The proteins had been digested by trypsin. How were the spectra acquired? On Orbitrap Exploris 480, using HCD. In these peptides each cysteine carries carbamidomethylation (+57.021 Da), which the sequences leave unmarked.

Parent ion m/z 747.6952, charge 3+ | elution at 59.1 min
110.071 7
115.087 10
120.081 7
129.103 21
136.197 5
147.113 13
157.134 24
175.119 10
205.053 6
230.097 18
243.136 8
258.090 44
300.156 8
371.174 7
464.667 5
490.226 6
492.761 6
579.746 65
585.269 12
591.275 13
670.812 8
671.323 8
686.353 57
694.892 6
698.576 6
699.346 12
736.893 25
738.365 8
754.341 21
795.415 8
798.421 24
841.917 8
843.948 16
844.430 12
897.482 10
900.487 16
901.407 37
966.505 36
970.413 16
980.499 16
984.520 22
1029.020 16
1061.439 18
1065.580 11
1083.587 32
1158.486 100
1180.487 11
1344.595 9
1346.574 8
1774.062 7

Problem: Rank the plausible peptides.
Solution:
1. KPVVDCVVSVPCFYTDAER: 0.99

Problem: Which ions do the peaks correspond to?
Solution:
120.081 immonium F
175.119 y1
230.097 PC-CO internal
258.090 PC internal
490.226 y4
492.761 b9²⁺
579.746 y9²⁺
591.275 y5
699.346 b6
754.341 y6
798.421 b7
897.482 b8
901.407 y7
966.505 b9-H2O
984.520 b9
1061.439 y8
1065.580 b10-H2O
1083.587 b10
1158.486 y9
1344.595 y11